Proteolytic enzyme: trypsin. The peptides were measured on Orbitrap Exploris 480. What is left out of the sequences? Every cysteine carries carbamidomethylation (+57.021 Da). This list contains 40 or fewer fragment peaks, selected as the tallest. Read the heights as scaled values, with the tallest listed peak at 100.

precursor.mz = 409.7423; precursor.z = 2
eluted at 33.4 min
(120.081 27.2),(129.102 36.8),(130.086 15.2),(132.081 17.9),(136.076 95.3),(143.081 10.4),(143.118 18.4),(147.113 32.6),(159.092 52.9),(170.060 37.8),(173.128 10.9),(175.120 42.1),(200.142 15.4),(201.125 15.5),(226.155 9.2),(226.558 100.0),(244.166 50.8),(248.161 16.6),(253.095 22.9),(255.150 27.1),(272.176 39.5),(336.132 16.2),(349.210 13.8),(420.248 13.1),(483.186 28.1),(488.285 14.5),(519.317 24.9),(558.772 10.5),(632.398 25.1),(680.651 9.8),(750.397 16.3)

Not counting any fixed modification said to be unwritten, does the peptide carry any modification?
No, nothing to report.

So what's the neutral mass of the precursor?
817.470 Da [(m/z − 1.00728) × 2].

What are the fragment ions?
y1-H2O 129.10
y1-NH3 130.09
y1 147.11
immonium W 159.09
y2 248.16
a2 272.18
y3 349.21
y4 420.25
y5 519.32
y6 632.40

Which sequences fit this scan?
WIVATTK
Estimated confidence: 99%

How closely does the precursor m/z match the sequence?
Referenced to the computed m/z of 409.7422, the error is +0.3 ppm.

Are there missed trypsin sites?
No missed sites.